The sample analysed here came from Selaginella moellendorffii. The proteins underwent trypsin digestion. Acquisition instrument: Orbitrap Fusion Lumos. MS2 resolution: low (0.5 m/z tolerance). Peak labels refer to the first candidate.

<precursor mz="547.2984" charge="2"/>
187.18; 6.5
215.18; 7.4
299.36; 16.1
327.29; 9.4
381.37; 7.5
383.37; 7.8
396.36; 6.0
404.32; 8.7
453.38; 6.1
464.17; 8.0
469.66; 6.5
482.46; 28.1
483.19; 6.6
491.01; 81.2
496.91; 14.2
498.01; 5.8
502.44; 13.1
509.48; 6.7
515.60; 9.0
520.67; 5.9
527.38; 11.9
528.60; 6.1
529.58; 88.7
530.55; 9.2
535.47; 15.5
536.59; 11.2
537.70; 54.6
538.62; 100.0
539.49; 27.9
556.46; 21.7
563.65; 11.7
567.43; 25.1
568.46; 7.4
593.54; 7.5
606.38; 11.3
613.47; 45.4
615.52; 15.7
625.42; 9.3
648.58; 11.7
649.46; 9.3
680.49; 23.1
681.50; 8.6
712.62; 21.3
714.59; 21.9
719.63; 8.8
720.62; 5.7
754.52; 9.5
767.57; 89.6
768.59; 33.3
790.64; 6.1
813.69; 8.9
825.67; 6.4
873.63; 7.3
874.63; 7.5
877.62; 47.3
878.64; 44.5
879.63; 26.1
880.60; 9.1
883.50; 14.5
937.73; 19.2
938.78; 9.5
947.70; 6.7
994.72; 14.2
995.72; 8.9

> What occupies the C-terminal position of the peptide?
Lysine (K).

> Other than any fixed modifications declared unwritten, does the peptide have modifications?
Modifications to report: none.

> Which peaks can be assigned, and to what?
y4	404.32
y5 +Y	567.43
y6 +L	680.49
y7 +S	767.57
y8 +L	880.60
y9 +G	937.73
y10 +G	994.72
b4	327.29
b6 +SL	527.38
b10	947.70
b5-H2O	396.36
b6-H2O	509.48
a4	299.36
precursor-H2O 2+	538.62
y5 isotope	568.46
y6 isotope	681.50
y7 isotope	768.59
y9 isotope	938.78
y10 isotope	995.72

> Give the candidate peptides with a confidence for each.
{"VGGLSLYDAAK": "99%"}

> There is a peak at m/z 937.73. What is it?
mz=937.73; ion=y9; description=the last 9 residues (GLSLYDAAK), charge 1+

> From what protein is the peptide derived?
C-terminal processing peptidase (SELMODRAFT_111680, D8S8M7), residues 134 to 144 (not unique: other genes encoding it, 1).

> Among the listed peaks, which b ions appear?
b4, b6 and b10.